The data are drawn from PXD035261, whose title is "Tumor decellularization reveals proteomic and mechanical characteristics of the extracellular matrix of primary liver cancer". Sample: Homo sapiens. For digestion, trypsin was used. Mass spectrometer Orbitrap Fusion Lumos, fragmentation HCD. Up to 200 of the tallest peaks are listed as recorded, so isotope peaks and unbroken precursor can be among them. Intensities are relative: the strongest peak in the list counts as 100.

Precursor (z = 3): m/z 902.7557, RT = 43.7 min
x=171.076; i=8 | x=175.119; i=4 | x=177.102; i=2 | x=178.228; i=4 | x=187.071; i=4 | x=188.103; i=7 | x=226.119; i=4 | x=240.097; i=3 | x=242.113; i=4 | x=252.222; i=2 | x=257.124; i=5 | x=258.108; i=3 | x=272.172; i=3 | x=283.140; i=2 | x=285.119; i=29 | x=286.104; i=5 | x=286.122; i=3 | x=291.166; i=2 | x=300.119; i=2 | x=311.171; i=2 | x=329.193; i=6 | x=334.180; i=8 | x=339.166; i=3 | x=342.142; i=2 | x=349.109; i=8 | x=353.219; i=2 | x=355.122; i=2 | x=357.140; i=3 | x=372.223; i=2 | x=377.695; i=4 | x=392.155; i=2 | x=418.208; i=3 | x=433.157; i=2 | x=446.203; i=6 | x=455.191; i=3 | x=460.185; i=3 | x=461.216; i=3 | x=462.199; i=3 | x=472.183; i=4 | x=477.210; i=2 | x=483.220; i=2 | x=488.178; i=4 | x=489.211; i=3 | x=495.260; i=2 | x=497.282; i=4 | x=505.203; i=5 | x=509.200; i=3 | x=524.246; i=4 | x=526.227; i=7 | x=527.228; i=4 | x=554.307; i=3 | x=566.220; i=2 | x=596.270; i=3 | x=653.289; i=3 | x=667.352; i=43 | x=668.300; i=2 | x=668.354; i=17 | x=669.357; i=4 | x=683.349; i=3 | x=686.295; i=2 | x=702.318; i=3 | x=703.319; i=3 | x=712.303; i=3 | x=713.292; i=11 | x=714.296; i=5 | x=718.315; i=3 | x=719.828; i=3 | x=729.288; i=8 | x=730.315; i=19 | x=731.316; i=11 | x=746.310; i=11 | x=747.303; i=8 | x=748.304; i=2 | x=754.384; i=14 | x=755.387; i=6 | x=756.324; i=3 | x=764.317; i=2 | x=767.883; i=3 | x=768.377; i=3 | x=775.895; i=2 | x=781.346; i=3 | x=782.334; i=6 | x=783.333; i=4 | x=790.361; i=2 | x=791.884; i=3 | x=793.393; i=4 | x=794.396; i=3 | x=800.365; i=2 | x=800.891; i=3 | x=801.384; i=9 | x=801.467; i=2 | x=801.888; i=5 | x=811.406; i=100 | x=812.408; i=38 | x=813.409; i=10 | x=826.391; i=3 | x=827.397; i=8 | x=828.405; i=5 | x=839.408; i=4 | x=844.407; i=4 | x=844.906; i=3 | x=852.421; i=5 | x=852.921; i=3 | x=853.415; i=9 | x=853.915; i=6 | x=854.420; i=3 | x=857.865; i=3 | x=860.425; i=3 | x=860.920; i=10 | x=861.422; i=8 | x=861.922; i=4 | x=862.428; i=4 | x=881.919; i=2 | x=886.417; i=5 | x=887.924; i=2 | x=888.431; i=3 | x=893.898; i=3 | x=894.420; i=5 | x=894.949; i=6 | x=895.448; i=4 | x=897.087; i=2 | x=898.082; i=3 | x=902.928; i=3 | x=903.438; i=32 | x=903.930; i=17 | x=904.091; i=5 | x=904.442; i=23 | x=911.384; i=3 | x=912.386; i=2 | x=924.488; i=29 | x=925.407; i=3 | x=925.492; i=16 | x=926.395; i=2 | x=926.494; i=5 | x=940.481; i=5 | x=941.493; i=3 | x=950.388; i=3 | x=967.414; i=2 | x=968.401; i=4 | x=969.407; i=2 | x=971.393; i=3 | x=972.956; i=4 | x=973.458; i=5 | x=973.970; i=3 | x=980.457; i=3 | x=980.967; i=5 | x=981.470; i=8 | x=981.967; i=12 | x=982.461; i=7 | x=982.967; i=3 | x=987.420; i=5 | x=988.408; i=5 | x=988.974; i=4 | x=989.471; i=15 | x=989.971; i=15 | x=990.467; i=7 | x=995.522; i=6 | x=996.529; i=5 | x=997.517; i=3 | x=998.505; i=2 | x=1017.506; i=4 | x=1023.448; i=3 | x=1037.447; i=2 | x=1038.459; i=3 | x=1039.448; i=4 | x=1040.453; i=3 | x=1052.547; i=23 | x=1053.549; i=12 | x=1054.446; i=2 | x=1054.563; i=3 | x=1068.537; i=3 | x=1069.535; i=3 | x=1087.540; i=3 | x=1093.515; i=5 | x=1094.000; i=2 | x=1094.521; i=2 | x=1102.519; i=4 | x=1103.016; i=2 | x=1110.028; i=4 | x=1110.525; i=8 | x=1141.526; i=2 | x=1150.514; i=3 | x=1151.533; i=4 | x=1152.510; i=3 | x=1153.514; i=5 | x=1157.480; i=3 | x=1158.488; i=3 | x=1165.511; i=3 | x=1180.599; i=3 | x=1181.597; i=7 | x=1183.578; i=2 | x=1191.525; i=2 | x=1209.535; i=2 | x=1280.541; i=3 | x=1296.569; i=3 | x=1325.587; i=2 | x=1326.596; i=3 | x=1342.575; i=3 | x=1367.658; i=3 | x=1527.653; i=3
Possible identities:
1. GFP(ox)GNP(ox)GAP(ox)GSP(ox)GP(ox)AGQQGAIGSP(ox)GPAGPR - medium
Peak annotations:
171.076,int(P(ox)G)
175.119,y1
177.102,a2
226.119,int(GPA)
240.097,int(P(ox)GS-H2O)
242.113,int(P(ox)GA)
257.124,int(QQ)
258.108,int(P(ox)GS)
272.172,y2
283.140,int(GPAG)
285.119,int(P(ox)GN)
286.122,int(P(ox)GN)+i
329.193,y3
334.180,y7^2
339.166,int(P(ox)GPA)
342.142,int(GNP(ox)G)
377.695,y8^2
455.191,int(P(ox)GNP(ox)G)
461.216,a5
472.183,b5-NH3
489.211,b5
497.282,y5
526.227,int(P(ox)GNP(ox)GA)
527.228,int(P(ox)GNP(ox)GA)+i
554.307,y6
667.352,y7
668.354,y7+i
669.357,y7+2i
683.349,y15^2
702.318,a8
703.319,a8+i
712.303,b8-H2O
713.292,b8-NH3
714.296,b8-NH3+i
730.315,b8
731.316,b8+i
754.384,y8
755.387,y8+i
793.393,y9-H2O
794.396,y9-H2O+i
811.406,y9
812.408,y9+i
813.409,y9+2i
860.425,y19^2
897.087,parent-NH3^3
924.488,y10
925.492,y10+i
926.494,y10+2i
980.457,y22-NH3^2
980.967,y22-NH3^2+i
981.470,y22-NH3^2+2i
981.967,y22-NH3^2+3i
987.420,b11
988.974,y22^2
995.522,y11
996.529,y11+i
1052.547,y12
1053.549,y12+i
1157.480,b13
1158.488,b13+i
1180.599,y13